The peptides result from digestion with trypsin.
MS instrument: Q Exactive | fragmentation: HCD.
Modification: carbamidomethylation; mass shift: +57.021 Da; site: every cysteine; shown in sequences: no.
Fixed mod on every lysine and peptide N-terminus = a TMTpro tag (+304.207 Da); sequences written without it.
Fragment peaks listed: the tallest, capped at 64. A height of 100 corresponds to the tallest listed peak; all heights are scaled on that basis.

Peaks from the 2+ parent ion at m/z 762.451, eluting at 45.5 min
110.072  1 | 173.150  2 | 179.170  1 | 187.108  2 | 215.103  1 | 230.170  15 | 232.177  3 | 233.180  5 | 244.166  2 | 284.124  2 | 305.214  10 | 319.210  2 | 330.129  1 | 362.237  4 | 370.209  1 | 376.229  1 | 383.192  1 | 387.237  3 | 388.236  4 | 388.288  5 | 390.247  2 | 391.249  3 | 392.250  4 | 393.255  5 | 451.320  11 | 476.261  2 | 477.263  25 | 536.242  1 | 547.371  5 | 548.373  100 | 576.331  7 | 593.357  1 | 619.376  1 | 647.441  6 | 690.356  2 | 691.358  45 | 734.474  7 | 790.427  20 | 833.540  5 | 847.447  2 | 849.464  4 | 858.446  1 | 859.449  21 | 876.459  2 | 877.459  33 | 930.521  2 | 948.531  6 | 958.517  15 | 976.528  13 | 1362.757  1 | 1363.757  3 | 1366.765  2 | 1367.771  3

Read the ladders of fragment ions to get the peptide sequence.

The precursor sits at m/z 762.451 with charge 2+, so the neutral mass is 1522.887 Da.

y ladder (C-terminus first), start = water + proton (19.018):
y1 451.320: +432.302 = K(+304.21)
y2 548.373: +97.053 = P
y3 647.441: +99.068 = V
y4 734.474: +87.033 = S
y5 833.540: +99.066 = V
Step from the final y ion to the whole peptide (MH+): 690.35 = a gap, left open

b series, read from the N-terminus, beginning at a proton (1.007):
b1 362.237: +361.230 = G with the terminal +304.21
b2 477.263: +115.026 = D
b3 576.331: +99.068 = V
b4 691.358: +115.027 = D
b5 790.427: +99.069 = V
b6 877.459: +87.032 = S
b7 976.528: +99.069 = V
Taking water and the last b ion from MH+ leaves 529.36 = possibly K(+304.21) + P (order not shown)

The matched peptide reads GDVDVSVPK and has a calculated mass of 1522.885 Da.

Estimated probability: 0.99
Peak labels: y1 at 451.320, y2 at 548.373, y3 at 647.441, y4 at 734.474, y5 at 833.540, b1 at 362.237, b2 at 477.263, b3 at 576.331, b4 at 691.358, b5 at 790.427, b6 at 877.459, b7 at 976.528, b6-H2O at 859.449, b7-H2O at 958.517, a6 at 849.464, a7 at 948.531, int(VS) at 187.108, int(DV) at 215.103, int(DVD) at 330.129, whole tag at 305.214